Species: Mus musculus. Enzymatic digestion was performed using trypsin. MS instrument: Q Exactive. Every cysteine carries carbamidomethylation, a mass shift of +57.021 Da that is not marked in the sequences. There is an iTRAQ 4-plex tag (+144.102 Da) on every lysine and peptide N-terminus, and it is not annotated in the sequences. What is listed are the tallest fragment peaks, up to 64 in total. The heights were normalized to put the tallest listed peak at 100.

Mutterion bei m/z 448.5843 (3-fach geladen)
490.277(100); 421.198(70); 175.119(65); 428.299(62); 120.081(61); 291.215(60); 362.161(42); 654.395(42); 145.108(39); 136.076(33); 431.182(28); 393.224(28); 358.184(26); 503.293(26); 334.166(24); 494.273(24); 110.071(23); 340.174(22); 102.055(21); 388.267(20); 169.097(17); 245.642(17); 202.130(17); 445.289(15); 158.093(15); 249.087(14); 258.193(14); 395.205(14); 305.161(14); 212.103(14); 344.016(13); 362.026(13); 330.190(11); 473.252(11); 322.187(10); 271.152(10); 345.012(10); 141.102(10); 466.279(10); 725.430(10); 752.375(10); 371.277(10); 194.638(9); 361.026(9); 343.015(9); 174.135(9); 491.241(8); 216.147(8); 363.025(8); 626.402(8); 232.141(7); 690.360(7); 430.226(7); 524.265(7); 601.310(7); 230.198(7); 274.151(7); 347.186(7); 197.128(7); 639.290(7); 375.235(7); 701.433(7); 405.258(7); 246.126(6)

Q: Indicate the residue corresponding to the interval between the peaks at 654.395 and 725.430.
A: gap=71.035; residue=alanine (A); residue mass=71.037

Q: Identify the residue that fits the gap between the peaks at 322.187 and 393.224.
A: The difference is 71.037, which corresponds to alanine (A), residue mass 71.037.

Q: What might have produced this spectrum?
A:
- ILGPEAEPAFR	0.99

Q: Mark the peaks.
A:
175.119 y1
322.187 y2
393.224 y3
490.277 y4
245.642 y4^2
690.360 y6
258.193 b1
371.277 b2
428.299 b3
654.395 b5
725.430 b6
158.093 y1-17
305.161 y2-17
473.252 y4-17
601.310 y5-18
230.198 a1
626.402 a5
102.055 immonium E
120.081 immonium F
145.108 intact tag

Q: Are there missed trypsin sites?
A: It has none.

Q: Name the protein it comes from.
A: Probable glutathione peroxidase 8 (Gpx8, Q9D7B7), residues 142 to 152.

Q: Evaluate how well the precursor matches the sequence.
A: Calc. m/z 448.5862, error -4.2 ppm.